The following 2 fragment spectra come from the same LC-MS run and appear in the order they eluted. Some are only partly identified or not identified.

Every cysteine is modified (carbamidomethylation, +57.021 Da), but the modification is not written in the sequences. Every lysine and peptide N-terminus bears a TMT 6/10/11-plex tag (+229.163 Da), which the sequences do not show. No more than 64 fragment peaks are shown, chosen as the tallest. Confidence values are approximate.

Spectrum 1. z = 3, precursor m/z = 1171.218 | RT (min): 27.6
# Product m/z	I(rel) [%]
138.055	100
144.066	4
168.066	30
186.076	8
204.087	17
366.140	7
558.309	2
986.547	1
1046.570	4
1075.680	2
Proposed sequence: unassigned

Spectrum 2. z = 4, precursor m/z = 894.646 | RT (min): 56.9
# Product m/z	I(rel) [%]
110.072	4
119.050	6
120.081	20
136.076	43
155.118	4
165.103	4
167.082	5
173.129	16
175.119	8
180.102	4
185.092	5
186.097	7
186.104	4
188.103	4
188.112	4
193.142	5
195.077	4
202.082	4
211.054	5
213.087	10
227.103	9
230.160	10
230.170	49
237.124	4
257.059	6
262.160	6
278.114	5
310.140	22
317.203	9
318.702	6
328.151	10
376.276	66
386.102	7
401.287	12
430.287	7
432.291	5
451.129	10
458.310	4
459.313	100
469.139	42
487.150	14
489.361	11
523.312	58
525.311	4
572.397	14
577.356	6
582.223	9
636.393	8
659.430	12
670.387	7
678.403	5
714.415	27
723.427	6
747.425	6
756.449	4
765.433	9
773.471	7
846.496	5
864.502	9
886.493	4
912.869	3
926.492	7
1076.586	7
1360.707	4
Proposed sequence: not identified

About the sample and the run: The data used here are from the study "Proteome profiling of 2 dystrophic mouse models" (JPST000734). The sample originates from Mus musculus. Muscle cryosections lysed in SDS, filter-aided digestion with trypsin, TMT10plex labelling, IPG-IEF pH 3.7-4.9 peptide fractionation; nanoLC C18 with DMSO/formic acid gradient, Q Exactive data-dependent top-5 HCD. Sample details: strain: C57BL/6 background; material: tibialis anterior muscle; health: mixed: healthy and Duchenne muscular dystrophy models; time: 16 weeks of age; multiplexed genotypes: wild type, mdx, mdx52 (3 mice each); fraction: IEF fraction 61. Proteolysis: trypsin. Tandem mass spectra were obtained on Q Exactive by means of HCD fragmentation.